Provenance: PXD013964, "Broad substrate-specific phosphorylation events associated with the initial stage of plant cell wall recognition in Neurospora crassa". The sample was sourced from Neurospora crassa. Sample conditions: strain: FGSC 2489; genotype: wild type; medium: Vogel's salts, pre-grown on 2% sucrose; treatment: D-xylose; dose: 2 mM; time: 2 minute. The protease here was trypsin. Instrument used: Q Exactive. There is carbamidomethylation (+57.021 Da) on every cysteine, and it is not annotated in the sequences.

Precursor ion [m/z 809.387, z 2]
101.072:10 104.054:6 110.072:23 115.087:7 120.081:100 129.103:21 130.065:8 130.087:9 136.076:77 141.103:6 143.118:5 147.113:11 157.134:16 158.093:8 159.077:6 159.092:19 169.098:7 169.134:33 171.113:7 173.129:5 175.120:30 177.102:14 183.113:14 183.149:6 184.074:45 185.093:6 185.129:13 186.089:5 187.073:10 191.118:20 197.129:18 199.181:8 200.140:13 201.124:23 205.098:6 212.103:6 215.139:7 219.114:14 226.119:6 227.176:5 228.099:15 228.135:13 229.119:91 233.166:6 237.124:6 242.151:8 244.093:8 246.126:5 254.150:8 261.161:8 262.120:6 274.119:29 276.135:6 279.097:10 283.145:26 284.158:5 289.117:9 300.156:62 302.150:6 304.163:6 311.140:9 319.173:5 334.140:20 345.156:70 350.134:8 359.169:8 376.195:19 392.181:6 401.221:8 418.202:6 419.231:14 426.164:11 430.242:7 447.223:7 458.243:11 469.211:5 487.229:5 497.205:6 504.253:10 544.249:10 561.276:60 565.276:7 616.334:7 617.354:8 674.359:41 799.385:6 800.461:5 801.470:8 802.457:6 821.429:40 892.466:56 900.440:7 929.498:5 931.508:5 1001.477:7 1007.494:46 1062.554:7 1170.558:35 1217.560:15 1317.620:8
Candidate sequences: {"LDAFYDAFLGQGGSR as its M+1 isotope": "probable, 90%", "GFPVSETTAYFWGR": "outside chance, 5%"}
More than one sequence is compatible with the scan.
Modifications: none; Formula: C73H105N19O23; Calculated monoisotopic mass: 1615.7631 Da; Share of listed intensity explained: 58%; Precursor neutral mass: 1616.759 Da (M+1 peak)
Marked peaks for the leading candidate:
101.072 → imm(Q)
120.081 → imm(F)
136.076 → imm(Y)
143.118 → internal LG-CO
158.093 → y1-NH3
159.077 → internal DA-CO
171.113 → internal LG
175.120 → y1
186.089 → internal GQ
187.073 → internal DA
191.118 → internal AF-CO
201.124 → a2
219.114 → internal AF
229.119 → b2
233.166 → internal FL-CO
261.161 → internal FL
279.097 → internal YD
283.145 → internal FY-CO
300.156 → b3
302.150 → y3-NH3
311.140 → internal FY
319.173 → y3
334.140 → internal DAF
350.134 → internal YDA
359.169 → y4-NH3
376.195 → y4
419.231 → a4
426.164 → internal FYD
447.223 → b4
487.229 → y5-NH3
497.205 → internal DAFY
504.253 → y5
544.249 → y6-NH3
561.276 → y6
674.359 → y7
821.429 → y8
892.466 → y9
1007.494 → y10
1170.558 → y11
1317.620 → y12